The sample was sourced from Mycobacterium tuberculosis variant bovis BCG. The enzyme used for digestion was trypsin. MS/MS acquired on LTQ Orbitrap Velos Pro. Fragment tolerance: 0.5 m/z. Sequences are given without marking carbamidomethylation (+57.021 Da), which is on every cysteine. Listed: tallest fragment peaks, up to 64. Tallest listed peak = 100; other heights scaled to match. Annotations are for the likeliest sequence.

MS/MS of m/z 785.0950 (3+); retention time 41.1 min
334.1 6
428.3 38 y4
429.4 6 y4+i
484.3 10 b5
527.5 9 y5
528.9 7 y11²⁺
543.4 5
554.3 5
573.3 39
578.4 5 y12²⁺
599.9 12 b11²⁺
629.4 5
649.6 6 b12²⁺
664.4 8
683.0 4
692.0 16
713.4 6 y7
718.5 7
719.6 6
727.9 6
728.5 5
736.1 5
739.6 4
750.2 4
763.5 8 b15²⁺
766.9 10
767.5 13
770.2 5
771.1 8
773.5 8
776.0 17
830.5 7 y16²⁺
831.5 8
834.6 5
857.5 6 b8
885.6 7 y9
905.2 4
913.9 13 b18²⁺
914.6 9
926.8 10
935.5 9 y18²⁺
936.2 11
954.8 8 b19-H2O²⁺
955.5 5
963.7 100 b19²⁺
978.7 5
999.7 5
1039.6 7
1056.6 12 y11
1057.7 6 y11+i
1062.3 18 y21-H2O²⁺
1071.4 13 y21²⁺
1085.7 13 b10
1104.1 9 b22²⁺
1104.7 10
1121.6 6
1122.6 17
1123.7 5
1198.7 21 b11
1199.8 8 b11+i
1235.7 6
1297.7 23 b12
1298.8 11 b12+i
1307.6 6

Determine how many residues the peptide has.
Its length is 23 residues.

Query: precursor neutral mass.
2352.263 Da, from (m/z − 1.00728) × 3.

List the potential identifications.
LVGDVPIYDIIVGNGDGEVPLAK
Confidence: near certain

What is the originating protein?
Uncharacterized protein Rv2219 (Rv2219, P9WLI1), residues 171 to 193.

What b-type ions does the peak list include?
b5, b8, b10, b11, b12, b15, b18, b19 and b22.